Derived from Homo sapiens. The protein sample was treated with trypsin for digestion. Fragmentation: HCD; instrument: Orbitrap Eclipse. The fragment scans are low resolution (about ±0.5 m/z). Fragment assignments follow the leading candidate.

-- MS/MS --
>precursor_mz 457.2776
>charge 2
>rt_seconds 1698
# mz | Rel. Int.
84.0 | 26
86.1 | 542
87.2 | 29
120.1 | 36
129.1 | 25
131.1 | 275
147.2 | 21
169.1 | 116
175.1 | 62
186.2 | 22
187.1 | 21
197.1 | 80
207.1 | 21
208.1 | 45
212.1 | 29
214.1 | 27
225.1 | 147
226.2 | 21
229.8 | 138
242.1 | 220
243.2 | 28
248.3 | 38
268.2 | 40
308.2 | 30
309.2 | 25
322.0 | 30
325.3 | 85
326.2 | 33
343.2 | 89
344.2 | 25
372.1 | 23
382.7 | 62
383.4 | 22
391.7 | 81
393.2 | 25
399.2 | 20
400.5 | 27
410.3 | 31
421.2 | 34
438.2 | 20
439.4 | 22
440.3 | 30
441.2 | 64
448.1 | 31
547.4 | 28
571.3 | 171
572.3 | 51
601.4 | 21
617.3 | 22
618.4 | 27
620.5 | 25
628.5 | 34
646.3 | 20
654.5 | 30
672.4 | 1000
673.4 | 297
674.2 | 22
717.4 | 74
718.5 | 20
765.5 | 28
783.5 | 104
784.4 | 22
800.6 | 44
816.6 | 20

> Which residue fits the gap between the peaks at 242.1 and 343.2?
The separation is 101.1, consistent with threonine (T) at residue mass 101.0.

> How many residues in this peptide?
A total of 8 residues.

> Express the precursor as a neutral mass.
It is 912.541 Da, since (m/z − 1.00728) × 2 gives that value.

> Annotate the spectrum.
175.1 y1+ +R, 229.8 y4++ +PVS, 571.3 y5+ +L, 672.4 y6+ +T, 242.1 b2+ +LQ, 343.2 b3+ +T, 440.3 y4-H2O+, 441.2 y4-NH3+, 654.5 y6-H2O+, 783.5 y7-NH3+, 391.7 y7-H2O++, 225.1 b2-NH3+, 325.3 b3-H2O+, 438.2 b4-H2O+, 214.1 a2+, 572.3 y5+ isotope, 673.4 y6+ isotope, 784.4 y7-NH3+ isotope

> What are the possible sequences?
LQTLPVSR, probable; KLTVPAER, unlikely
The evidence is split between these peptides.